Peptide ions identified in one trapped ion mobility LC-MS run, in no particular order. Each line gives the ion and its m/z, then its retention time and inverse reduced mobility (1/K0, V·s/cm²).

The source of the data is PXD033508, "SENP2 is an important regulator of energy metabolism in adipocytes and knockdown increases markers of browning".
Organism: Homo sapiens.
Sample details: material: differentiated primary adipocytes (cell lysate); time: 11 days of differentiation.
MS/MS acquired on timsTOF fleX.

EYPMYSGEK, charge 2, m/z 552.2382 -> 1/K0 0.848, RT 11.3 min
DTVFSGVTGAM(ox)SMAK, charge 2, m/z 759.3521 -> 1/K0 0.992, RT 40.5 min
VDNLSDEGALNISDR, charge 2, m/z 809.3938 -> 1/K0 1.012, RT 27.9 min
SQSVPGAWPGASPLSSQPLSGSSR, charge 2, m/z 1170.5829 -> 1/K0 1.207, RT 41.6 min
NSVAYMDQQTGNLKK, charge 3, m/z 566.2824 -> 1/K0 0.819, RT 10.1 min
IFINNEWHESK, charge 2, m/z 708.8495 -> 1/K0 0.998, RT 22.8 min
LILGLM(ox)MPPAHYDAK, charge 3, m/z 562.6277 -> 1/K0 0.839, RT 44.9 min
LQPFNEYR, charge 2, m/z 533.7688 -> 1/K0 0.847, RT 22.3 min
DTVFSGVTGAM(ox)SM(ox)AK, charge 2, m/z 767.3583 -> 1/K0 0.995, RT 22.9 min
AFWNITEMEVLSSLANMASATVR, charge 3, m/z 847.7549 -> 1/K0 1.039, RT 80.9 min
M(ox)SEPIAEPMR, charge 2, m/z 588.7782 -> 1/K0 0.855, RT 10.5 min
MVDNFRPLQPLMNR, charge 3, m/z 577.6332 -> 1/K0 0.805, RT 42.1 min
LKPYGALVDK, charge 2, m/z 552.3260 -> 1/K0 0.882, RT 13.1 min
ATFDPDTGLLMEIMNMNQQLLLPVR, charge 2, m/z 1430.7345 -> 1/K0 1.408, RT 80.7 min
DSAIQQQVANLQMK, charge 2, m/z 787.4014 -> 1/K0 1.000, RT 36.7 min
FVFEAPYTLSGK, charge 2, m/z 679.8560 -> 1/K0 0.942, RT 49.6 min
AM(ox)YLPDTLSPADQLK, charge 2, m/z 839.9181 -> 1/K0 1.022, RT 39.3 min
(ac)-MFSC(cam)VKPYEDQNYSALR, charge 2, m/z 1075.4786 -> 1/K0 1.192, RT 50.6 min
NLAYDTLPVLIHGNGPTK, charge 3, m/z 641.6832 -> 1/K0 0.910, RT 46.7 min
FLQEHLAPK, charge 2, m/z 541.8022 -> 1/K0 0.892, RT 9.8 min
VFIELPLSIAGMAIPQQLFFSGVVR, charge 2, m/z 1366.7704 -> 1/K0 1.383, RT 80.8 min
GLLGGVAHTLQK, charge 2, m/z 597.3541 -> 1/K0 0.936, RT 25.2 min
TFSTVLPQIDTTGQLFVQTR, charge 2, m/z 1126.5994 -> 1/K0 1.238, RT 64.6 min